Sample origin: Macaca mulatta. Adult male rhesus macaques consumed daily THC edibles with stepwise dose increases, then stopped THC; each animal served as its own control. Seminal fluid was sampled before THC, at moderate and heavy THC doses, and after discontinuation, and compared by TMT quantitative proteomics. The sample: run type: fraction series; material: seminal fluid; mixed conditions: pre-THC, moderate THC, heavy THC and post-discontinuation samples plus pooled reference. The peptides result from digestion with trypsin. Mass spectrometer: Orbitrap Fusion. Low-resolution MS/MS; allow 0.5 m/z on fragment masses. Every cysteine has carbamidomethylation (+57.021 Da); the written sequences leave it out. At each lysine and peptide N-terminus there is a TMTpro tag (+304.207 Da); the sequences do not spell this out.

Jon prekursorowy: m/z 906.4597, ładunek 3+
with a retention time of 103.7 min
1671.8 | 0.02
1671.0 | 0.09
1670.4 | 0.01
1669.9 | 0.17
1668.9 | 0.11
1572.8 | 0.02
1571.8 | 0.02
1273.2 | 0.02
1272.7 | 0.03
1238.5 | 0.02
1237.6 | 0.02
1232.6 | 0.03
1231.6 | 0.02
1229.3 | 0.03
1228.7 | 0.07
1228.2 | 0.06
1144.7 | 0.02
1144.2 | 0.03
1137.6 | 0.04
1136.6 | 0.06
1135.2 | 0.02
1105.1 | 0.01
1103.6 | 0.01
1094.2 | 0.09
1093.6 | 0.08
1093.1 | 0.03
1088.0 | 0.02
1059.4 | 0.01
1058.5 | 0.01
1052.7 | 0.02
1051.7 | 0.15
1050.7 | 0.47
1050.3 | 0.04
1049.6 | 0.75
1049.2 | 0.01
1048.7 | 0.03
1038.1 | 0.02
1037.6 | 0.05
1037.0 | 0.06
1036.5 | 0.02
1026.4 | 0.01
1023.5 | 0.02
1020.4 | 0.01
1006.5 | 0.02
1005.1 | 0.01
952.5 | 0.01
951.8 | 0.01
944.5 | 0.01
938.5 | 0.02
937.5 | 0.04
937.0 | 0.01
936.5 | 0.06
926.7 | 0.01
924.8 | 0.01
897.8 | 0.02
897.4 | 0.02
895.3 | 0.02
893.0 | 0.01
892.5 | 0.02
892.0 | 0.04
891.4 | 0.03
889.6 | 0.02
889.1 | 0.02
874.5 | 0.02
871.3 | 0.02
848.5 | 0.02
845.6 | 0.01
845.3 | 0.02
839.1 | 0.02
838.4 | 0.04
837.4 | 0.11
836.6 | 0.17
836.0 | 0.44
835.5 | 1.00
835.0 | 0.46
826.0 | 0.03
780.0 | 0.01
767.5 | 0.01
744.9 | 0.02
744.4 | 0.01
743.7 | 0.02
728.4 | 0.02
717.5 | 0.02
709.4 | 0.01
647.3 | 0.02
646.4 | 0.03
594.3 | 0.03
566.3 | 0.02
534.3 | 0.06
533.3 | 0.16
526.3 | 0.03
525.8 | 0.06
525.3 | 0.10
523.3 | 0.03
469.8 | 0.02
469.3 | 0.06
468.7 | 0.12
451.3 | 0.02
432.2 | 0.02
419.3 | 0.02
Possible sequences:
1. SMADQVLPPGWQEEQAITWAR 99%
Formula: C115[13C]7H186N30[15N]2O36S; Matched intensity: 32%; Bonds covered: 10 of 20; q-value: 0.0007; Specificity: one end was not made by the enzyme; Residues the ladder does not order: S1-M2, D4-V6, P9-W11, Q12-Q15, W19-R21
Ions assigned: 1049.6 [b7], 835.0 [y14^2], 533.3 [y4], 468.7 [b6^2], 1668.9 [y14], 525.3 [b7^2], 534.3 [y4+i], 936.5 [b6], 891.4 [y15^2], 1093.1 [b17^2], 594.3 [b3], 523.3 [b2], 826.0 [y14-H2O^2], 646.4 [y5], 717.5 [y6], 1231.6 [y10], 432.2 [y3], 1036.5 [b16^2], 1571.8 [y13], 1572.8 [y13+i]